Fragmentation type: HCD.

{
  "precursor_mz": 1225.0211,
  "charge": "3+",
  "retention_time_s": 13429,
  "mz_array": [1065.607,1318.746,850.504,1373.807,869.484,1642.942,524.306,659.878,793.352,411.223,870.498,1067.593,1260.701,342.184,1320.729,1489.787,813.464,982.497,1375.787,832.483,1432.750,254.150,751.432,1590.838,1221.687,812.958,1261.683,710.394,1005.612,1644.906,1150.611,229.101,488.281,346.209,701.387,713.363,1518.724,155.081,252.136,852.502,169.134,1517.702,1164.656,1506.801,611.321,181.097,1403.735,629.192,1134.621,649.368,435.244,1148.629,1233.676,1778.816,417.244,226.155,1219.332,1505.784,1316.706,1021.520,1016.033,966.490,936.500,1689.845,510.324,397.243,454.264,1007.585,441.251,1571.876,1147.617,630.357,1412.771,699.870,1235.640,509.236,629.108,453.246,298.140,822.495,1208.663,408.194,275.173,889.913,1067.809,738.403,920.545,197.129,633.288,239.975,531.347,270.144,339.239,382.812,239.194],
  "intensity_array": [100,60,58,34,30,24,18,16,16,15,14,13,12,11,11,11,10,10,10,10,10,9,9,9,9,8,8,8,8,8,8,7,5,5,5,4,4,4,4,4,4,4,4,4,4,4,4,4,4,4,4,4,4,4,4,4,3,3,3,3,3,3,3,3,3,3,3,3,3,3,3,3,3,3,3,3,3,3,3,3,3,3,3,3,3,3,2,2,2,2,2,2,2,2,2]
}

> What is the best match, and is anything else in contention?
LGPVSPSLVPAEILPTAPMLVTGNPGVPVPAAAAAAAQK
Chance of being right: 0.99
Runners-up: n/a

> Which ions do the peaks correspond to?
  275.173 y2
  346.209 y3
  417.244 y4
  488.281 y5
  630.357 y7
  701.387 y8
  869.484 y10
  435.244 y10 2+
  1065.607 y12
  1164.656 y13
  1221.687 y14
  1318.746 y15
  659.878 y15 2+
  1489.787 y17
  1590.838 y18
  1150.611 y25 2+
  454.264 b5
  751.432 b8
  850.504 b9
  1147.617 b12
  1260.701 b13
  1373.807 b14
  1571.876 b16
  1642.942 b17
  1403.735 y30-NH3 2+
  1644.906 y35-H2O 2+
  832.483 b9-H2O
  1219.332 parent-NH3 3+
  155.081 int(GP)
  169.134 int(PV-CO)
  197.129 int(PV)
  229.101 int(PM)
  252.136 int(PTA-H2O)
  254.150 int(GPV)
  270.144 int(PTA)
  298.140 int(PAE)
  342.184 int(PML)
  397.243 int(PSLV)
  411.223 int(PAEI)
  441.251 int(PMLV)
  453.246 int(PAAAAA)
  524.306 int(PAEIL)
  611.321 int(PTAPML)
  1148.629 b12 iso1

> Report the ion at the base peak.
The ion observed at m/z 1065.607 is y12. It represents the last 12 residues (PVPAAAAAAAQK), charge 1+.

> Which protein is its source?
Muscleblind-like protein 1 (MBNL1, Q9NR56), residues 137 to 175.

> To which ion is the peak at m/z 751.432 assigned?
m/z 751.432 is b8: the first 8 residues (LGPVSPSL), charge 1+.